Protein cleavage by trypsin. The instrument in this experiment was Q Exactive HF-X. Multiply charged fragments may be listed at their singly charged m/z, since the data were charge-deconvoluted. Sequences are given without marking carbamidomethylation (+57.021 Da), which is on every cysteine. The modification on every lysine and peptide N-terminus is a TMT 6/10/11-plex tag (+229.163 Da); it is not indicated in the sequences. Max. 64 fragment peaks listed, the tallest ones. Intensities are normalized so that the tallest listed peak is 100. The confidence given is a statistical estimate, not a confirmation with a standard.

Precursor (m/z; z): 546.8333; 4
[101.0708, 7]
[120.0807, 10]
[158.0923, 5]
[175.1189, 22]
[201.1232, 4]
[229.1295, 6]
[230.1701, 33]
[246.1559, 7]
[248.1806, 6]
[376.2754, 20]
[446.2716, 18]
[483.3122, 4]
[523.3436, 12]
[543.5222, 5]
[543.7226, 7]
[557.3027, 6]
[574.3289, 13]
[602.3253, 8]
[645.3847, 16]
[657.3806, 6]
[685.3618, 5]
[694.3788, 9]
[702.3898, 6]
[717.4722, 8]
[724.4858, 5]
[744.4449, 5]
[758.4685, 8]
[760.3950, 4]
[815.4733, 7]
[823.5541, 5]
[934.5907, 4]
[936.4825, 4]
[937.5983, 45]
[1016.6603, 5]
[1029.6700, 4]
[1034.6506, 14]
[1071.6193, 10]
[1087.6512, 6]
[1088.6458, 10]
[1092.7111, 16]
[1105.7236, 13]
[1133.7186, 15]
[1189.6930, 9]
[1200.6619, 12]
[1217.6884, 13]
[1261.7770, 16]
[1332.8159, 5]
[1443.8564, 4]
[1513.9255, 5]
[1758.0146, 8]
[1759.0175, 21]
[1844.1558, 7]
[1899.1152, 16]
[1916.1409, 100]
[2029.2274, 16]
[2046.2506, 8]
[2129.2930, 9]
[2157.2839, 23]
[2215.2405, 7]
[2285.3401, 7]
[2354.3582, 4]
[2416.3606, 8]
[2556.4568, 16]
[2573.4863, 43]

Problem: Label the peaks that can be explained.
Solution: y1 +K = 376.28 | y2 +F = 523.34 | b2 +KH = 724.49 | b3 +V = 823.55 | b4 +N = 937.60 | b5 +P = 1034.65 | b6 +V = 1133.72 | b7 +Q = 1261.78 | b8 +A = 1332.82 | a6 = 1105.72 | immonium Q = 101.07 | immonium F = 120.08 | whole tag = 230.17

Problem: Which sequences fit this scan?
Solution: KHVNPVQALSEFK 99%

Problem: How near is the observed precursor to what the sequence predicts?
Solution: The error is +0.3 ppm relative to the theoretical m/z of 546.8332.

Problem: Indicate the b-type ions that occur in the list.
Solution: b2, b3, b4, b5, b6, b7 and b8.

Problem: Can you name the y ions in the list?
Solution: y1 and y2.